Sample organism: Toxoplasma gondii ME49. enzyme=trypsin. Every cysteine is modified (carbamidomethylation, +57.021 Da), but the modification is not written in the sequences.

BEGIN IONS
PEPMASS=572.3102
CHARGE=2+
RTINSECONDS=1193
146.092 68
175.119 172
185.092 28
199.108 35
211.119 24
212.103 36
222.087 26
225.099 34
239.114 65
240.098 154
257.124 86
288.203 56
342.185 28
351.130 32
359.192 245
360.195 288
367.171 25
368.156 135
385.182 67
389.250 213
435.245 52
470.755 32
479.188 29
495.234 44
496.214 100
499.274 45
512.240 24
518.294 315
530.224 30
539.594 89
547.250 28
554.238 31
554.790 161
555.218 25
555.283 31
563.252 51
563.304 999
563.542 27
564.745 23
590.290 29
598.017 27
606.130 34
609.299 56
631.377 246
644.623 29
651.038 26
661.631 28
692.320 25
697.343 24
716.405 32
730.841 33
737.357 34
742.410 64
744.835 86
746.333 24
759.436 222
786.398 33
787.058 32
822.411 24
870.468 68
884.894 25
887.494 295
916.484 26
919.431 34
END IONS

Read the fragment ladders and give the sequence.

The precursor at m/z 572.3102, charge 2+, has a neutral mass of 1142.606 Da.

y series | from C-terminus | start H2O + H+ (19.018):
y1 175.119: +156.101 = R
y2 288.203: +113.084 = L/I
y3 389.250: +101.047 = T
y4 518.294: +129.044 = E
y5 631.377: +113.083 = L/I
y6 759.436: +128.059 = Q
y7 887.494: +128.058 = Q
Between the last y ion and the whole peptide (MH+): 256.12 = possibly Q + Q

b series read N-terminus first; origin at a proton (1.007):
b2 257.124: +256.117 = possibly Q + Q
b3 385.182: +128.058 = Q

Together the steps give [gap 256.117]QQLETLR, with each open stretch written as its mass. Each L may be isoleucine.

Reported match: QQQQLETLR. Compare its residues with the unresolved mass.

256.117 = QQ (calculated 256.117)
Calculated mass 1142.604 Da; observed 1142.606 Da.

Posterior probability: 0.99
Annotation: 175.12 (y1), 239.11 (b2-H2O), 240.10 (b2-NH3), 257.12 (b2), 288.20 (y2), 367.17 (b3-H2O), 368.16 (b3-NH3), 385.18 (b3), 389.25 (y3), 435.25 (y7-H2O++), 495.23 (b4-H2O), 496.21 (b4-NH3), 499.27 (y8-H2O++), 518.29 (y4), 563.30 (precursor-H2O++), 609.30 (b5-NH3), 631.38 (y5), 737.36 (b6-H2O), 742.41 (y6-NH3), 759.44 (y6), 870.47 (y7-NH3), 887.49 (y7)